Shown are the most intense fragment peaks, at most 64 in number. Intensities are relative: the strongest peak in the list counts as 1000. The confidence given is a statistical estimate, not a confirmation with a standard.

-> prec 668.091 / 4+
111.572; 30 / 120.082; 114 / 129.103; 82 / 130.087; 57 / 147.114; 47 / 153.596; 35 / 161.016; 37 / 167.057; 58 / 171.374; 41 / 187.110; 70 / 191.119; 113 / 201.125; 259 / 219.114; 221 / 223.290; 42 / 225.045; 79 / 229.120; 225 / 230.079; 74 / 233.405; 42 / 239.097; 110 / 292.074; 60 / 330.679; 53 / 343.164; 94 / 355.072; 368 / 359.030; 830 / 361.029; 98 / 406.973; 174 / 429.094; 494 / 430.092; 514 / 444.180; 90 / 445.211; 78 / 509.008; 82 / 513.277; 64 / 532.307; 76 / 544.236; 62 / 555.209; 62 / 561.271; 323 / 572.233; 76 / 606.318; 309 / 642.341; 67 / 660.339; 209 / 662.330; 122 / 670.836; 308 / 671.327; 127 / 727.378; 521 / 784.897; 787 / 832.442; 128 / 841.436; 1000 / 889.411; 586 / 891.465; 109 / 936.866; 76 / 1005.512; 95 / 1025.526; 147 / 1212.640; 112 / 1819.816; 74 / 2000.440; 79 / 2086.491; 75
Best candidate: FAVQDVNDVLDLEWDQHLEQKK [firm, 99%]
Modifications: none | Theoretical neutral mass: 2668.3133 Da | Explained intensity: 59% | Protein's organism: Homo sapiens
Marked peaks:
147.11 y1
532.31 y4
1025.53 y8
513.28 y8++
606.32 y9++
670.84 y10++
727.38 y11++
784.90 y12++
841.44 y13++
1005.51 y16++
219.11 b2
561.27 b5
660.34 b6
889.41 b8
129.10 y1-H2O
130.09 y1-NH3
662.33 y10-NH3++
832.44 y13-H2O++
544.24 b5-NH3
642.34 b6-H2O
191.12 a2
201.13 LD-CO internal
229.12 LD internal
230.08 ND internal
343.16 VQD internal
120.08 immonium F

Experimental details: Species of origin: Homo sapiens. Digestion protease: trypsin. Fragmentation was carried out by HCD.